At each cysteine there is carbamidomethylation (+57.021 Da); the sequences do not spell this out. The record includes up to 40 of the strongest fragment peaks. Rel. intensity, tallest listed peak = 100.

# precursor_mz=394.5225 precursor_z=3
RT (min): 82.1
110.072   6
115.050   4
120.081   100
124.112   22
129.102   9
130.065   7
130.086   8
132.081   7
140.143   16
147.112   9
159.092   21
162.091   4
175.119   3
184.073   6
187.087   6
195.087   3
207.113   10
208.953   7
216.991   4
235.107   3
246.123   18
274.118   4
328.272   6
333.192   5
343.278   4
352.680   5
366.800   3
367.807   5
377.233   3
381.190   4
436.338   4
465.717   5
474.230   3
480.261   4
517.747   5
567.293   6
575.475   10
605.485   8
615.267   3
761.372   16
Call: FSWGHSFWK
Estimated probability: 0.99
Alternatives: none found
Chemical formula: C60H72N14O12
Theoretical neutral mass: 1180.5454 Da
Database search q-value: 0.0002
Organism: Phaffia rhodozyma
Matched peaks: y1 (147.112), y2 (333.192), y3 (480.261), y4 (567.293), y5^2 (352.680), y6 (761.372), y6^2 (381.190), y7^2 (474.230), y8^2 (517.747), b2 (235.107), b5 (615.267), y1-H2O (129.102), y1-NH3 (130.086), y7-NH3^2 (465.717), a2 (207.113), GH internal (195.087), SW-CO internal (246.123), SW internal (274.118), immonium H (110.072), immonium F (120.081), immonium W (159.092)

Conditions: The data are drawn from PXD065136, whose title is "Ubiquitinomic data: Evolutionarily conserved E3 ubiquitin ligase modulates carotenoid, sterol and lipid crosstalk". Source organism: Phaffia rhodozyma. The study asks how the E3 ubiquitin ligase PTR1 regulates carotenoid, sterol and lipid metabolism in the astaxanthin-producing yeast Xanthophyllomyces dendrorhous. Ubiquitinated peptides from wild-type strain CBS 6938 cells were compared with those from a PTR1-disrupted mutant. Sample conditions: strain: CBS 6938; material: cells; time: 12 h culture; extract: K-ε-GG ubiquitin remnant peptide enrichment. The protein sample was treated with trypsin for digestion. The fragmentation method was HCD, and the measurements were made on Q Exactive HF-X.